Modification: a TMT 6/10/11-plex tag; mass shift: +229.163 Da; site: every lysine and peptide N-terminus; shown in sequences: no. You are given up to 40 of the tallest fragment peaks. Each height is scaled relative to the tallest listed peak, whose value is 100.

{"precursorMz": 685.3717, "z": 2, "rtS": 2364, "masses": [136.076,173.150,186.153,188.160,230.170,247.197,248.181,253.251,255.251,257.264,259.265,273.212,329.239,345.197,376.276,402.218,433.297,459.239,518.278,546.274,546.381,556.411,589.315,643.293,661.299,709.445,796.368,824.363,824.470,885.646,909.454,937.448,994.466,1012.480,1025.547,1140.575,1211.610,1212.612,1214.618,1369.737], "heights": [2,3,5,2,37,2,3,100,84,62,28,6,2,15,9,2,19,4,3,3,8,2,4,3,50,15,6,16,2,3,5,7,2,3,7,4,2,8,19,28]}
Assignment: DGGSDYLGK
Est. probability: 0.99
Modifications: only the fixed ones; Theoretical neutral mass: 1368.7291 Da; Precursor error: -0.2 ppm; Bonds covered: 8 of 8; Observed mass: 1368.729 Da; Residues the ladder does not order: none
Explained peaks:
136.076: immonium Y
230.170: tag ion
345.197: b1
376.276: y1
402.218: b2
433.297: y2
459.239: b3
518.278: a4
546.274: b4
546.381: y3
643.293: b5-H2O
661.299: b5
709.445: y4
796.368: a6
824.363: b6
824.470: y5
909.454: a7
937.448: b7
994.466: b8
1025.547: y8
1369.737: parent

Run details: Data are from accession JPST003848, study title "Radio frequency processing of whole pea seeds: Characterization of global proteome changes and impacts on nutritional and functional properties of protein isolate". Species: Lathyrus oleraceus subsp. oleraceus. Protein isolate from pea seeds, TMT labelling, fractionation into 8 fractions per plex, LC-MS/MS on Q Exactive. Conditions of this sample: material: seed protein isolate. Digest: trypsin. The spectra were recorded on Q Exactive.